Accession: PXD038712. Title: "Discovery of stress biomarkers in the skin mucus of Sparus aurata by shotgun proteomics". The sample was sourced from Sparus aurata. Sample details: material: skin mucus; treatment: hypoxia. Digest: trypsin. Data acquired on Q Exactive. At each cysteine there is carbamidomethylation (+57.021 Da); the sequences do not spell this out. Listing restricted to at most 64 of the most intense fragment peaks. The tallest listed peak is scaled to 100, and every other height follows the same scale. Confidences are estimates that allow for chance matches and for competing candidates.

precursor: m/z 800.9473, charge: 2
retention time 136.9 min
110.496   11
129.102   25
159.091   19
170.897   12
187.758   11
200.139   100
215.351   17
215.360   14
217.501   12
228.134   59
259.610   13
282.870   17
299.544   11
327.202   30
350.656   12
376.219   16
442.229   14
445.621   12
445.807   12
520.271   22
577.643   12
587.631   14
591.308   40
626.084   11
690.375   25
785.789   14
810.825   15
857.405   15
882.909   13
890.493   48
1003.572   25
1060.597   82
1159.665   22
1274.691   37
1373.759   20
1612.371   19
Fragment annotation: a(2) 200.139 | y(12) 1060.597 | b(2) 228.134 | y(10) 890.493 | y(7) 591.308 | y(14) 1274.691 | b(3) 327.202 | y(8) 690.375 | y(1)-H2O 129.102 | y(11) 1003.572 | y(6) 520.271 | y(13) 1159.665 | y(15) 1373.759 | y(4) 376.219 | b(4) 442.229
Hits:
1. NLVDVGLSLVASGGTAK (99%)
Calculated mass: 1599.8832 Da; Precursor error: -2.0 ppm; Backbone bonds with an ion: 10 of 16; Protein: Bifunctional purine biosynthesis protein ATIC (ATIC, A0A671X2J0); Neutral mass: 1599.880 Da